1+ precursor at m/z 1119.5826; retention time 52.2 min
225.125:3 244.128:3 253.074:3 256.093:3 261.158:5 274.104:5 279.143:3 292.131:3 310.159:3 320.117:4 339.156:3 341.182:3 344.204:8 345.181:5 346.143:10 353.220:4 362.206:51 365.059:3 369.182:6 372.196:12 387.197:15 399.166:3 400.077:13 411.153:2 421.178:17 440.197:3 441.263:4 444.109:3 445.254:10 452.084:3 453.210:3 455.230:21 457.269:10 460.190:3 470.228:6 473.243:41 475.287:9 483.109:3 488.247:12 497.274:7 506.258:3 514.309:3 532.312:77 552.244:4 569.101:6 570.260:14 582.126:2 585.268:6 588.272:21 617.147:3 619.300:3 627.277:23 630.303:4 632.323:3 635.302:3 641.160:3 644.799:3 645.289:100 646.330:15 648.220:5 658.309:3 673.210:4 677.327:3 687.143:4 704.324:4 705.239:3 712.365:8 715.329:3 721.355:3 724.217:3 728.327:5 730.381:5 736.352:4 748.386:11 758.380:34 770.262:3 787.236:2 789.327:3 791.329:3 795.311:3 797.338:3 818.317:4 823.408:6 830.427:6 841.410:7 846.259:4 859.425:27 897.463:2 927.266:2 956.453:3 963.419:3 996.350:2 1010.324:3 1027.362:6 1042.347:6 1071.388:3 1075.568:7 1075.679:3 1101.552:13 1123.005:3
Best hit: (-17.03)-QLFTDGITNK
Est. probability: 99%
PTMs: cyclisation to pyroglutamate on the N-terminus | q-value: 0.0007 | Protein match: Ethanolamine kinase 1 (ETNK1, Q9HBU6) | Protein's organism: Homo sapiens | Observed mass: 1118.575 Da | Order taken from the database: Q1-L2, N9-K10
Annotation: b(2) at 225.13 | internal TDG-H2O at 256.09 | y(2) at 261.16 | internal TDG at 274.10 | a(3) at 344.20 | y(3) at 362.21 | b(3) at 372.20 | internal FTDG at 421.18 | a(4) at 445.25 | b(4) at 473.24 | y(4) at 475.29 | y(5)-H2O at 514.31 | y(5) at 532.31 | b(5)-H2O at 570.26 | b(5) at 588.27 | b(6)-H2O at 627.28 | b(6) at 645.29 | y(7)-H2O at 730.38 | y(7) at 748.39 | b(7) at 758.38 | b(8)-H2O at 841.41 | b(8) at 859.43 | b(9)-NH3 at 956.45 | parent-H2O at 1101.55

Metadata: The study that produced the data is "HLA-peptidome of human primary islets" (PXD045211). The biological source of the sample is Homo sapiens. The sample: material: pancreatic islets; clinical group: non-diabetic donor; treatment: none (untreated); extract: HLA class I-bound peptides (W6/32 immunoprecipitation). Protease digestion: not performed. The instrument in this experiment was timsTOF SCP.